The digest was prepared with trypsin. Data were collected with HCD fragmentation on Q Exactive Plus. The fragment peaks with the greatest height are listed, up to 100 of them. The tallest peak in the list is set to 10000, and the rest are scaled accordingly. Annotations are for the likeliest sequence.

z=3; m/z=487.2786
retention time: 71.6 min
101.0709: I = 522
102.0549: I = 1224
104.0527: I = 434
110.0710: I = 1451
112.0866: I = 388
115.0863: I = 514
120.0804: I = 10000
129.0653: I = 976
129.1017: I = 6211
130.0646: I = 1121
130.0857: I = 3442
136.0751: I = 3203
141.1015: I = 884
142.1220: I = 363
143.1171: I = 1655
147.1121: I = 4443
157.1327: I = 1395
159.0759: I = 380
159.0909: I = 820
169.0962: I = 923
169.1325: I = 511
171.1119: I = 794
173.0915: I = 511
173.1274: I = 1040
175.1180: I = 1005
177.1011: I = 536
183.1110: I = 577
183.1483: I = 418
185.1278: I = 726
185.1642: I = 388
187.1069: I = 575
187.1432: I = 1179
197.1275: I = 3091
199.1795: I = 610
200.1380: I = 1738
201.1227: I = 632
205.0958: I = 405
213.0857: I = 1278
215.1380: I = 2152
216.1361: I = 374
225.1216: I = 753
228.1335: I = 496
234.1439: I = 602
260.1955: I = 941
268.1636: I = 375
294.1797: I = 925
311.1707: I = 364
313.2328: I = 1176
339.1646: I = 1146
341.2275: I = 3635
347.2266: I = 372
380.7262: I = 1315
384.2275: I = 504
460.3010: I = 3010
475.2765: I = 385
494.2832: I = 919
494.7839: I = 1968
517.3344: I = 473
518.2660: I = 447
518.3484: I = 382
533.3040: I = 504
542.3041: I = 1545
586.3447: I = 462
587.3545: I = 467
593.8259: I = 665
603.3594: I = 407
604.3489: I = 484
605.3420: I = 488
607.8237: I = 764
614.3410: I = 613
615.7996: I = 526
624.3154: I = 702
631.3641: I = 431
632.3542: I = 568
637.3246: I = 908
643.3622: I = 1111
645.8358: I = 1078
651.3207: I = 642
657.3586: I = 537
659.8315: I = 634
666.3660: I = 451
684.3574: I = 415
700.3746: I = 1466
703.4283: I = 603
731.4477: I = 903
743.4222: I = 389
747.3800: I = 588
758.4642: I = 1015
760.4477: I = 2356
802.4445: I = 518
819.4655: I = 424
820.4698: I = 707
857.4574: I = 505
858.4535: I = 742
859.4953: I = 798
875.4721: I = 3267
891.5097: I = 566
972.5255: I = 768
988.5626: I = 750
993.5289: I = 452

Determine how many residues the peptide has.
Peptide length = 13 residues.

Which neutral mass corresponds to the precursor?
1458.814 Da = 3 × (m/z − 1.00728).

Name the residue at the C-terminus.
Residue: lysine (K).

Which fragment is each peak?
104.05: M immonium
112.09: R-NH3 immonium
120.08: F immonium
129.10: y(1)-H2O
130.09: y(1)-NH3
147.11: y(1)
228.13: internal GGL
313.23: a(3)
341.23: b(3)
380.73: y(7)++
533.30: b(10)-H2O++
542.30: b(10)++
607.82: b(11)++
657.36: b(12)++
700.37: b(6)
703.43: y(6)
743.42: y(7)-NH3
760.45: y(7)
858.45: y(8)-NH3
875.47: y(8)
972.53: y(9)

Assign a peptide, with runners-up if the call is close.
RAIFPN[Deamidated]GGLRMVK
Estimated probability: 99%
Other candidates: none

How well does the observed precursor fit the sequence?
Calculation gives m/z 487.2783, hence an error of +0.7 ppm.

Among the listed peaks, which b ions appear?
b3, b6, b10, b11 and b12.

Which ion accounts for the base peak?
The peak at m/z 120.0804 is F immonium: the immonium ion of phenylalanine.

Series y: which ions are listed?
y1, y6, y7, y8 and y9.